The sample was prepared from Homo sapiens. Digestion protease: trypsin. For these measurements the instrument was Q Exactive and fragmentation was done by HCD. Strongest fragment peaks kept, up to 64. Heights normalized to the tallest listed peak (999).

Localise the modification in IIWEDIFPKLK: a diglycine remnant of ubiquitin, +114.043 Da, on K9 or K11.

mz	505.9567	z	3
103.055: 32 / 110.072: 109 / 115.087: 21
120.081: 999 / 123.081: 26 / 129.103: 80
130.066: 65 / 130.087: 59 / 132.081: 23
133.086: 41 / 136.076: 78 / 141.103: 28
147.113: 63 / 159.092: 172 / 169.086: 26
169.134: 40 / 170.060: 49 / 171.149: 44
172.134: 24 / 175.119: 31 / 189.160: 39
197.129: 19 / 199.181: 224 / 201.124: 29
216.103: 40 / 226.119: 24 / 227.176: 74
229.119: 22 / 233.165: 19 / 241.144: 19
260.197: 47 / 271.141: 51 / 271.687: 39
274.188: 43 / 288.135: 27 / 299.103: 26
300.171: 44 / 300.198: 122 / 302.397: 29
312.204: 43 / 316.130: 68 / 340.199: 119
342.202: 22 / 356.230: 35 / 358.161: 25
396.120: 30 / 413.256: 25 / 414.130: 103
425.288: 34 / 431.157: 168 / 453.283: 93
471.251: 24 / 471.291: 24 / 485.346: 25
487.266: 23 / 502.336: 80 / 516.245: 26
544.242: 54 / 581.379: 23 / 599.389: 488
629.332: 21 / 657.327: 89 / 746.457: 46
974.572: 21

The signal assigned to y1+ at 147.113 and y2+ at 260.197 is compatible with K9 and not with K11. Site assignment: K9 (IIWEDIFPK(gg)LK).

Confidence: almost certain, 99%
Peak identities:
120.081	imm. F
129.103	y1-H2O+
130.087	y1-NH3+
147.113	y1+
159.092	imm. W
199.181	a2+
201.124	internal DI-CO
227.176	b2+
229.119	internal DI
260.197	y2+
288.135	internal WE-CO
300.171	internal IW
300.198	y4++
312.204	internal PK(gg)-CO
316.130	internal WE
340.199	internal PK(gg)
356.230	internal K(gg)L
358.161	internal EDI
413.256	b3+
431.157	internal WED
453.283	internal PK(gg)L
487.266	internal FPK(gg)
502.336	y3+
544.242	internal IWED
581.379	y4-H2O+
599.389	y4+
629.332	a5+
657.327	b5+
746.457	y5+
974.572	y7+